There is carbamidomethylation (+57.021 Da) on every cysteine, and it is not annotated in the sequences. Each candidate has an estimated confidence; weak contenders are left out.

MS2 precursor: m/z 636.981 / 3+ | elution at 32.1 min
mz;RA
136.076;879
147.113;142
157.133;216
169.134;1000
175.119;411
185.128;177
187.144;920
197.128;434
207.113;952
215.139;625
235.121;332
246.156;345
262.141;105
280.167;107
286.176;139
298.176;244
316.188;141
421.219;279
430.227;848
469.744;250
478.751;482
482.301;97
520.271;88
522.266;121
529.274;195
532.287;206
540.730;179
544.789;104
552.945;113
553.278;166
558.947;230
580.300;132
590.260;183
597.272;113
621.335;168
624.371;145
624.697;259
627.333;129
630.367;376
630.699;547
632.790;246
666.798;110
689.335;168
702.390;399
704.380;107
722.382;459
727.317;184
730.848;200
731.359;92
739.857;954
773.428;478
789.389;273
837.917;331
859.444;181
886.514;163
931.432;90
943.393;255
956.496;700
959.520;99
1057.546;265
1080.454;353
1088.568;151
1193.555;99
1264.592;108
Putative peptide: AYPVTIALHTDHCPADK (secure)
PTMs: only the fixed ones
Formula: C84H129N23O26S
Protein match: Fructose-bisphosphate aldolase (fbaA, Q0RBA8)
Annotated peaks:
ion	m/z
imm. Y	136.08
y1	147.11
a2	207.11
y2	262.14
internal PVT-H2O	280.17
internal TIA	286.18
internal PVT	298.18
y4	430.23
internal PVTIA	482.30
y9²⁺	540.73
y15³⁺	558.95
y5	590.26
y10²⁺	597.27
y11²⁺	632.79
y12²⁺	689.34
y6	727.32
y13-H2O²⁺	730.85
b13-H2O²⁺	731.36
y13²⁺	739.86
y14²⁺	789.39
y15²⁺	837.92
y8	943.39
y9	1080.45
Apparently also in the isolation window: TITPHTVFEAR (2+, m/z 636.34): y1 175.12, b2 215.14, y2 246.16, b3 316.19, y4 522.27, y5 621.34, y6 722.38, y7 859.44, y8 956.50, y9 1057.55

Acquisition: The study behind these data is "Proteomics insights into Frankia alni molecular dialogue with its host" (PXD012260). The sample is from Frankia alni ACN14a. Sample details: strain: ACN14a. Digestion enzyme: trypsin. Tandem mass spectra were obtained on Q Exactive.